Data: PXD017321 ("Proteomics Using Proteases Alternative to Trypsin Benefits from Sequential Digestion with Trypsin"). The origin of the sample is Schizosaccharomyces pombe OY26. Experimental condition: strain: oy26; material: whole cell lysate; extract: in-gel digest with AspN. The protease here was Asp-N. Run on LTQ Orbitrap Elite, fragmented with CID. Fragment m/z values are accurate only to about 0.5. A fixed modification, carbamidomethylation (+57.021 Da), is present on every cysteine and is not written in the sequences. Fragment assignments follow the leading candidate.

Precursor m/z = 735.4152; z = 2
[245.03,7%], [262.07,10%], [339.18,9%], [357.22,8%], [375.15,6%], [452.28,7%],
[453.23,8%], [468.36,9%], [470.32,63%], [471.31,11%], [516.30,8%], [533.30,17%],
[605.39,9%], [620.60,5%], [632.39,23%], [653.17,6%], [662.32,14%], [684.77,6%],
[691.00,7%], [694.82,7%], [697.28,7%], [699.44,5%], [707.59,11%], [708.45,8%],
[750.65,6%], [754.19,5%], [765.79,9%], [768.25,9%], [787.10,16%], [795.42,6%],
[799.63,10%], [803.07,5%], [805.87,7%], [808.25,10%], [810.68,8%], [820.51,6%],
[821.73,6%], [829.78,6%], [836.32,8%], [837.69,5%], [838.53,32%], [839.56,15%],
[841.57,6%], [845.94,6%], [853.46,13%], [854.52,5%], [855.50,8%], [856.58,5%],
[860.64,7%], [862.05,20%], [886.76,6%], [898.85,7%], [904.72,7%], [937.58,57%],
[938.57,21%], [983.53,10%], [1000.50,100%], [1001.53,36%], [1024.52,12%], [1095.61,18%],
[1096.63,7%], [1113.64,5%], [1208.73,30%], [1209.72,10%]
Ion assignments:
1000.50 → y10
470.32 → b4
937.58 → b9
1001.53 → y10 13C
838.53 → b8
1208.73 → b12
632.39 → y6
938.57 → b9 13C
1095.61 → b11
533.30 → y5
839.56 → b8 13C
1024.52 → b10
471.31 → b4 13C
262.07 → y2
983.53 → y10-NH3
339.18 → b3-H2O
453.23 → b4-NH3
516.30 → y5-NH3
245.03 → y2-NH3
452.28 → b4-H2O
375.15 → y3
820.51 → b8-H2O
1113.64 → y11
Peptide candidates:
1) DKLLPSALVSALNE (high, 99%)
Formula: C65H112N16O22
Mass error: +1.5 ppm
Intensity explained: 61%
From protein: Sulfate adenylyltransferase (sua1, P78937)
Residues: 402-415
Precursor neutral mass: 1468.816 Da
Order not fixed by the main ion series: D1-L3, P5-L8, N13-E14